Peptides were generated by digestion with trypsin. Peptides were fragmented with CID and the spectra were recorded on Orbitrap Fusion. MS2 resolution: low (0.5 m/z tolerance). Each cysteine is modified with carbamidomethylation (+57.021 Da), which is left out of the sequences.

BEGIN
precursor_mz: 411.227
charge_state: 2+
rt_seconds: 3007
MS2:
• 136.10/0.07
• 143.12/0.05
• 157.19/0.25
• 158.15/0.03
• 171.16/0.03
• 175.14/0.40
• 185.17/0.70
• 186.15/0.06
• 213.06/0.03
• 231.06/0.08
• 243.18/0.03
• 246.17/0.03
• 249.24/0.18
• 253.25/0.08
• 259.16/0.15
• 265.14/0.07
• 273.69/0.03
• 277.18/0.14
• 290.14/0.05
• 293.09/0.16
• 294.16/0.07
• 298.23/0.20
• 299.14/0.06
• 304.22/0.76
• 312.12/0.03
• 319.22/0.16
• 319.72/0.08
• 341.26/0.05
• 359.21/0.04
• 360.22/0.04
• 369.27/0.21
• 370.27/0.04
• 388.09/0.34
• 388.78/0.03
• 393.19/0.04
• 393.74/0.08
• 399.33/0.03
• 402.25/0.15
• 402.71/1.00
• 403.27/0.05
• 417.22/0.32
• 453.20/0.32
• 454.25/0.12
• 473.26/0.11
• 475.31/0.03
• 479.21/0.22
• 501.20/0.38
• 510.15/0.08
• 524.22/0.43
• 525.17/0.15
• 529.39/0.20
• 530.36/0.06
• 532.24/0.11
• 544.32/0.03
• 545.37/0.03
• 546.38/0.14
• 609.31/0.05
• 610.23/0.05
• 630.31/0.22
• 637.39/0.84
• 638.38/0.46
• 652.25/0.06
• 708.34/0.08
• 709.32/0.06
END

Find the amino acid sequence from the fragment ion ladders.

For the precursor at m/z 411.227 in charge state 2+, the neutral mass is 820.439 Da.

y series, C-terminal end first, starting from the mass of water plus a proton (19.018):
y1 175.14: +156.12 = R
y2 290.14: +115.00 = D
y3 453.20: +163.06 = Y
y4 524.22: +71.02 = A
y5 637.39: +113.17 = L/I
y6 708.34: +70.95 = A
Going from the last y ion to the whole peptide (MH+): 113.11 = L/I

b ladder as read from the N-terminus, with a proton (1.007) as the base:
b2 185.17: +184.16 = a gap that could be A + L/I, or P + S
b3 298.23: +113.06 = L/I
b4 369.27: +71.04 = A
b5 532.24: +162.97 = Y
Going from the last b ion to the whole peptide (MH+ minus water): 271.20 = a gap that could be D + R

The spectrum is assigned to LALAYDR, calculated mass 820.444 Da. The mass differences alone cannot distinguish L from I.

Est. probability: 99%
Assigned peaks:
| m/z | ion |
|---|---|
| 136.10 | Imm-Y |
| 157.19 | a2 |
| 175.14 | y1 |
| 185.17 | b2 |
| 290.14 | y2 |
| 298.23 | b3 |
| 319.22 | y5 2+ |
| 341.26 | a4 |
| 369.27 | b4 |
| 370.27 | b4 M+1 |
| 402.71 | p-H2O 2+ |
| 453.20 | y3 |
| 454.25 | y3 M+1 |
| 524.22 | y4 |
| 525.17 | y4 M+1 |
| 532.24 | b5 |
| 637.39 | y5 |
| 638.38 | y5 M+1 |
| 708.34 | y6 |